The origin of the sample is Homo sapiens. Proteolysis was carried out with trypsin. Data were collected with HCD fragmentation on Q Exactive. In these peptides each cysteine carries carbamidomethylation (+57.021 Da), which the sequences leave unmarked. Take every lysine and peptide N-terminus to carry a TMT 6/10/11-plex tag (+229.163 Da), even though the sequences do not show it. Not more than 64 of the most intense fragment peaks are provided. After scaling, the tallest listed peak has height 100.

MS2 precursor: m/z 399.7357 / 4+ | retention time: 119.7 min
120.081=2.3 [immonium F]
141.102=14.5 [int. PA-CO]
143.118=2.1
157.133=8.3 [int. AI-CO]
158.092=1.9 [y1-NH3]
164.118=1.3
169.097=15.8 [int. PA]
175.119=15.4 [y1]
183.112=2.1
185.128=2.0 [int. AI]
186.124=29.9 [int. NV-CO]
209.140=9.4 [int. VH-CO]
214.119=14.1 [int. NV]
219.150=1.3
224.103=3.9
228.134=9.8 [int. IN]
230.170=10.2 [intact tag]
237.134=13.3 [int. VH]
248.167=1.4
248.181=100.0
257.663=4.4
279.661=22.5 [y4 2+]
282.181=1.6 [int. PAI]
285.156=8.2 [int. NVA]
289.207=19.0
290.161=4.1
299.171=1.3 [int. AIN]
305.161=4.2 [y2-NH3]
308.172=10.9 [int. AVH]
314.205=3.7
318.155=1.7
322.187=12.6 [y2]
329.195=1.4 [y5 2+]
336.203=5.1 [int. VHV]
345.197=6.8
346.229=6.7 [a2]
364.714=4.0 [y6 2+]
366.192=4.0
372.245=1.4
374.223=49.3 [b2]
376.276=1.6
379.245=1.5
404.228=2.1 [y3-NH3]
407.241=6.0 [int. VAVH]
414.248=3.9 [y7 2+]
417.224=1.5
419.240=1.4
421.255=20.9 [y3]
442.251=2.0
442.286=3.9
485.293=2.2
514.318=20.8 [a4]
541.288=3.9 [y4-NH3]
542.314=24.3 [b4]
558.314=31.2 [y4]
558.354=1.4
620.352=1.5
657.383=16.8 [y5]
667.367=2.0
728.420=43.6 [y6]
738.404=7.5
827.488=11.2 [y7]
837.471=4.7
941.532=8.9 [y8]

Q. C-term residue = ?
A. Arginine [R].

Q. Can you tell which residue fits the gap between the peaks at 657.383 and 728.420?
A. A residue mass of 71.037, that of alanine (A), matches the observed gap of 71.037.

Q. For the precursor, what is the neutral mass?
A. Mass (neutral) 1594.914 Da, computed as (m/z − 1.00728) × 4.

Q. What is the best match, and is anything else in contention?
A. GSPAINVAVHVFR - high